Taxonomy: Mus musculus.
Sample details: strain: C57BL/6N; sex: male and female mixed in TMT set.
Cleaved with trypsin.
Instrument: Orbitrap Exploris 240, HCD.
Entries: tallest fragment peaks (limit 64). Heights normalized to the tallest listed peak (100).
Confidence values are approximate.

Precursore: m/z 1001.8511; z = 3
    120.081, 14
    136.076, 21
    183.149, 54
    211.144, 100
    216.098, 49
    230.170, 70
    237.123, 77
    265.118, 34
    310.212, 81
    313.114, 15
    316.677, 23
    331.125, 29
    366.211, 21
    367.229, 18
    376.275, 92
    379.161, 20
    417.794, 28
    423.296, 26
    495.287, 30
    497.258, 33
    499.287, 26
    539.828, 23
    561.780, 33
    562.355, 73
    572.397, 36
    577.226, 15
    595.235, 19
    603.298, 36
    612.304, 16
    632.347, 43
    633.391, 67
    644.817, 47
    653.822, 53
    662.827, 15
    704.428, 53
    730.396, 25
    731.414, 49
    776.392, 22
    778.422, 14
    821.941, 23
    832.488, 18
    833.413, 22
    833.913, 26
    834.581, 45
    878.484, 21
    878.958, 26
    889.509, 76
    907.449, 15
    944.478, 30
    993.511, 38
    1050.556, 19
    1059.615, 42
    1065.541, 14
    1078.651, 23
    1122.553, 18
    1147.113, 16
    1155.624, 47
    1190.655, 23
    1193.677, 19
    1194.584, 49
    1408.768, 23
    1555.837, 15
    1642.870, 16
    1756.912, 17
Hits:
* TYNTDVPLVLMNSFNTDEDTK(+229.16)K(+229.16) 0.99
Formula: C126[13C]8H213N29[15N]2O44S
Theoretical neutral mass: 3002.5312 Da
Explained intensity: 41%
Protein match: UTP--glucose-1-phosphate uridylyltransferase (Ugp2, Q91ZJ5)
Position in protein: 152-173
Protein's organism: Mus musculus
Observed mass: 3002.531 Da
Marked peaks: 120.081 Imm-F, 136.076 Imm-Y, 230.170 whole tag, 237.123 a2, 265.118 b2, 310.212 internal VPL, 313.114 internal NTD-18, 331.125 internal NTD, 376.275 y1, 379.161 b3, 417.794 y3^2, 423.296 internal PLVL, 539.828 y5^2, 577.226 b5-18, 595.235 b5, 778.422 y9^2, 821.941 y10^2, 834.581 y3, 878.958 y11^2, 944.478 y12^2, 1050.556 y14^2, 1078.651 y5, 1147.113 y16-17^2, 1155.624 y16^2, 1193.677 y6, 1408.768 y8, 1555.837 y9, 1642.870 y10, 1756.912 y11
Another precursor seems to contribute: (+229.16)-HQHVFDETTLNNFMGLGQAAWK(+229.16) (3+, m/z 1001.52): 495.287 b2, 562.355 y2, 632.347 b3, 633.391 y3, 704.428 y4, 731.414 b4, 832.488 y5, 878.484 b5, 889.509 y6, 993.511 b6, 1059.615 y8, 1122.553 b7, 1190.655 y9